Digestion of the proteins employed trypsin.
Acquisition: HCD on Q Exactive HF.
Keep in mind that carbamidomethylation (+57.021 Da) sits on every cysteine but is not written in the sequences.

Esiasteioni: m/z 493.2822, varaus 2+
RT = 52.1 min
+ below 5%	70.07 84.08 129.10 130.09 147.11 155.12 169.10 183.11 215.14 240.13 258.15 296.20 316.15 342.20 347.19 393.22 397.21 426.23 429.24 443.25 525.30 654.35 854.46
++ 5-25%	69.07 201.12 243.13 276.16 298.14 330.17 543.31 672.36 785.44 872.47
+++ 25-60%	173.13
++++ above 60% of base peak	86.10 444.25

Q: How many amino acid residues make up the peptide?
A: Peptide length = 9 residues.

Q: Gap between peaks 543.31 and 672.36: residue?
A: That is a gap of 129.05, so it matches glutamate (E) (residue mass 129.04).

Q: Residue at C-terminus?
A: K, lysine.

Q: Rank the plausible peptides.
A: ISIEVPAEK, very high

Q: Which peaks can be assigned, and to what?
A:
70.07 Imm-P
84.08 Imm-K-17
86.10 Imm-L/I
129.10 y1-18
130.09 y1-17
147.11 y1
169.10 internal PA
173.13 a2
183.11 b2-18
201.12 b2
215.14 internal IE-28
243.13 internal IE
258.15 y2-18
276.16 y2
296.20 b3-18
298.14 internal PAE
330.17 y3-17
342.20 internal IEV
347.19 y3
393.22 y7^2
397.21 internal EVPA
426.23 y4-18
429.24 internal SIEV
443.25 b4
444.25 y4
525.30 y5-18
543.31 y5
654.35 y6-18
672.36 y6
785.44 y7
854.46 y8-18
872.47 y8

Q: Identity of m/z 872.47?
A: m/z 872.47 corresponds to y8, i.e. the last 8 residues (SIEVPAEK), charge 1+.

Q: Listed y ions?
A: y1, y2, y3, y4, y5, y6, y7 and y8.